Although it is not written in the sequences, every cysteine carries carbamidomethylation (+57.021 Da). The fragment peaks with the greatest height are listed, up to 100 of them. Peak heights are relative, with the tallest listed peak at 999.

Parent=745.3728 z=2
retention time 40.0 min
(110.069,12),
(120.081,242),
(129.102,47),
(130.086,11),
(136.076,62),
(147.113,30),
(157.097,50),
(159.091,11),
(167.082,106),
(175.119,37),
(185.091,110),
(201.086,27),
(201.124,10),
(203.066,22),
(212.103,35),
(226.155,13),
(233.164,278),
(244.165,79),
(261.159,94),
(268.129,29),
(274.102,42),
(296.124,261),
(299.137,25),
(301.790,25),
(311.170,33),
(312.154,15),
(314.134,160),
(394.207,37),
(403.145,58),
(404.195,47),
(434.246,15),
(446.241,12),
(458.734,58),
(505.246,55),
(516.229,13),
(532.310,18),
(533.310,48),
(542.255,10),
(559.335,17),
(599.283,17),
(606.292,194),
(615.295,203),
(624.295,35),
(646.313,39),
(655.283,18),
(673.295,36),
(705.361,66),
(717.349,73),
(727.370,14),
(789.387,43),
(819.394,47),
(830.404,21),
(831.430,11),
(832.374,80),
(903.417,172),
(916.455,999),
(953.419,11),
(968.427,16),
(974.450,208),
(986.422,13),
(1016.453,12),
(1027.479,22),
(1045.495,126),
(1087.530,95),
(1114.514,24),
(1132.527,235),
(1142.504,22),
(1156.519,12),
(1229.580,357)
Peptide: IFPSEPNVTTCPK 99%
Formula: C66H104N16O21S; Theoretical neutral mass: 1488.7283 Da; Precursor error: +1.9 ppm; Cleavages seen: 11 of 12; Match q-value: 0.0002; From protein: Uncharacterized protein (SMACR_01839, A0A8S9A0M4); Location: 307-319; Observed mass: 1488.731 Da; Termini: one end was not made by the enzyme; Order not fixed by the main ion series: I1-F2
Peak identities:
120.081  immonium F
129.102  y1-H2O
130.086  y1-NH3
147.113  y1
157.097  int. PS-CO
167.082  int. PS-H2O
185.091  int. PS
201.124  int. VT
212.103  int. PN
226.155  y2-H2O
233.164  a2
244.165  y2
261.159  b2
296.124  int. PSE-H2O
311.170  int. PNV
314.134  int. PSE
404.195  y3
458.734  y8(2+)
505.246  y4
606.292  y5
615.295  y11(2+)
624.295  int. PSEPNV
673.295  int. PNVTTC
705.361  y6
819.394  y7
916.455  y8
1027.479  y9-H2O
1045.495  y9
1114.514  y10-H2O
1132.527  y10
1229.580  y11

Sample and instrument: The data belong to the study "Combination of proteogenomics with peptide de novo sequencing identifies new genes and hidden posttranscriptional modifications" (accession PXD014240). The origin of the sample is Sordaria macrospora. Sample details: strain: R19027 (wild type); genotype: wild type; genome: PRJNA391581; material: mycelium; time: 7 days; medium: BMM liquid medium; method: trypsin digestion, pH 8. enzyme=trypsin.